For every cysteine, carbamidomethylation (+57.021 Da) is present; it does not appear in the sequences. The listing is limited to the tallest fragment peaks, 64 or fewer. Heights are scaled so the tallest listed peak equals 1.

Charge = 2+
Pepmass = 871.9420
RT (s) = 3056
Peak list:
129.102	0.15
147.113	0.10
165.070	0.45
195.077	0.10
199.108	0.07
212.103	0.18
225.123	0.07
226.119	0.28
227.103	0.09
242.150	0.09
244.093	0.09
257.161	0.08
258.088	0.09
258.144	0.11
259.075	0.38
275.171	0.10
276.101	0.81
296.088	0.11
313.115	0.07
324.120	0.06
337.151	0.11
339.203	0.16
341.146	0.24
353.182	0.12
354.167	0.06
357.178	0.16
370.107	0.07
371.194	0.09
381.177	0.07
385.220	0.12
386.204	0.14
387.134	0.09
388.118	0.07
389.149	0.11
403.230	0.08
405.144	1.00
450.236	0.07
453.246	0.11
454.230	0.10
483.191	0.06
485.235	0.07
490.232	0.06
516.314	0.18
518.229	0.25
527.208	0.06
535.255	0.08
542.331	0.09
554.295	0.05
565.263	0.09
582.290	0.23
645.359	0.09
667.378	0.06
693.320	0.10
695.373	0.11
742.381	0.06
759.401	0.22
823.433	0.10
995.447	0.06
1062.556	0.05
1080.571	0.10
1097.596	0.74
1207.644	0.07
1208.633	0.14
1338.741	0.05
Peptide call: M(+15.99)QELQPQINELQQK
Confidence in the match: secure
Share of listed intensity explained: 76%; Backbone bonds with an ion: 10 of 13; Order not shown by the fragments: M1-Q2, P6-I8
Explained peaks: [(405.144, "b3+"), (276.101, "b2+"), (1097.596, "y9+"), (259.075, "b2-NH3+"), (226.119, "int(QP)"), (518.229, "b4+"), (341.146, "b3-CH4SO+"), (582.290, "b5-CH4SO+"), (759.401, "y6+"), (212.103, "b2-CH4SO+"), (516.314, "y4+"), (339.203, "int(LQP)"), (357.178, "int(INE)"), (129.102, "y1-H2O+"), (386.204, "y3-NH3+"), (1208.633, "y10-NH3+"), (385.220, "y3-H2O+"), (353.182, "int(QEL-H2O)"), (258.144, "y2-NH3+"), (453.246, "int(PQIN)"), (695.373, "int(PQINEL)"), (147.113, "y1+"), (454.230, "b4-CH4SO+"), (1080.571, "y9-NH3+"), (275.171, "y2+"), (244.093, "int(NE)"), (242.150, "int(LQ)"), (258.088, "b2-H2O+"), (645.359, "y5+"), (371.194, "int(QEL)"), (387.134, "b3-H2O+"), (257.161, "y2-H2O+"), (403.230, "y3+"), (388.118, "b3-NH3+"), (1207.644, "y10-H2O+"), (485.235, "int(QINE)"), (490.232, "a4+"), (742.381, "y6-NH3+"), (1338.741, "y11+")]

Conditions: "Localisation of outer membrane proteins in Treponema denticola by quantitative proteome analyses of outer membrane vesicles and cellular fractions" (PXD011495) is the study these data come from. Origin (species): Treponema denticola ATCC 35405. Experimental condition: strain: ATCC 35405. The peptides come from proteins digested with trypsin. Spectra were recorded on Q Exactive using HCD fragmentation.